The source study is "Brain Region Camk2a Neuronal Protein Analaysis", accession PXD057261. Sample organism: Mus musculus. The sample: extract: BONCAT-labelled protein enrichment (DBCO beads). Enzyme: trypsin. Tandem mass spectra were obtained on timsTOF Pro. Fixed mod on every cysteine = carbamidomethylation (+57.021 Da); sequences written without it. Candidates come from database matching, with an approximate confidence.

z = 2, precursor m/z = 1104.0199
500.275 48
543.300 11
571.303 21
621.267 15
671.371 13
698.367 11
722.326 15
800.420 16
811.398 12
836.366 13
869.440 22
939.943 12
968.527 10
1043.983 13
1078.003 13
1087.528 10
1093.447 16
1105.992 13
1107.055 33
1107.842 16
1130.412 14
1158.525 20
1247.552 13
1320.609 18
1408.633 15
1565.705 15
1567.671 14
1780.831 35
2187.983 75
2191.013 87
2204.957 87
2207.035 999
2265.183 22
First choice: LSEVAAAGTSVQEQNTTDEEK
Confidence: fairly confident, 90%
Competing matches: none found
PTMs: none
Precursor mass error: +0.7 ppm
Matched intensity: 68%
Backbone bonds with an ion: 8 of 20
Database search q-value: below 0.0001
Species: Mus musculus
Peaks accounted for:
2207.04,prec
500.28,b5
869.44,b10-18
571.30,b6
1320.61,y11
800.42,b9
621.27,y5
1565.71,y14
722.33,y6
836.37,y7
968.53,b11-18